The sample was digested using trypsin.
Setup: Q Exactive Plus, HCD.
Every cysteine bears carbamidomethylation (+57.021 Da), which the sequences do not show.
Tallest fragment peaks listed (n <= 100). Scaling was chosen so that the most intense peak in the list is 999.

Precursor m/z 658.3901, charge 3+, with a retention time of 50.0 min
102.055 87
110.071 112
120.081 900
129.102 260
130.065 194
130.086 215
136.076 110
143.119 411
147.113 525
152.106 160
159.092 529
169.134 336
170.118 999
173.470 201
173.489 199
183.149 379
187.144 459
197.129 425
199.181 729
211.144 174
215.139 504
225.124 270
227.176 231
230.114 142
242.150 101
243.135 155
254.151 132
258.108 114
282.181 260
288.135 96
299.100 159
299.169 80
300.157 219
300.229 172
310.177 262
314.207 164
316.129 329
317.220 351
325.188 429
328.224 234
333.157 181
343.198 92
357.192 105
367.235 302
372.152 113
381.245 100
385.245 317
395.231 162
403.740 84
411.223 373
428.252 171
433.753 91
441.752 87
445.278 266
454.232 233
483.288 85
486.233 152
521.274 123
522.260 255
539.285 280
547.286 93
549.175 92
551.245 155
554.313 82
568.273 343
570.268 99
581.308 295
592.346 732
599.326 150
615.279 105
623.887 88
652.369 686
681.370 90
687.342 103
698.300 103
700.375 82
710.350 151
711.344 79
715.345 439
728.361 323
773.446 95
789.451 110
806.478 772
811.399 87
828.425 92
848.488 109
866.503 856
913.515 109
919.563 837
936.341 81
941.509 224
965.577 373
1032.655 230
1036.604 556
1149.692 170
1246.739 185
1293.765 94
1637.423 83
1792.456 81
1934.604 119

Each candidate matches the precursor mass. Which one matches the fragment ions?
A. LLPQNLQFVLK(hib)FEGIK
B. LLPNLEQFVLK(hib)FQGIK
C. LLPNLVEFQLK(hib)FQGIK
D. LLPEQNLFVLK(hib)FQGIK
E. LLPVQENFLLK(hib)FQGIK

Candidate E: LLPVQENFLLK(hib)FQGIK. b and y ions matched in the spectrum: 3 for A, 9 for B, 8 for C, 8 for D and 11 for E.

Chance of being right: 0.90
Peaks accounted for: {"120.081": "immonium F", "919.563": "y7", "806.478": "y6", "592.346": "y5", "199.181": "a2", "147.113": "y1", "715.345": "int(PVQENF)", "325.188": "int(PVQ)", "317.220": "y3", "568.273": "int(PVQEN)", "445.278": "y4", "129.102": "y1-H2O", "454.232": "int(PVQE)", "227.176": "b2", "1032.655": "y8", "941.509": "b8", "130.086": "y1-NH3", "333.157": "int(FQG)", "428.252": "y4-NH3", "395.231": "y6-NH3++", "372.152": "int(QEN)", "789.451": "y6-NH3", "913.515": "a8", "1293.765": "y10", "547.286": "int(K(hib)FQG)", "102.055": "immonium E", "403.740": "y6++"}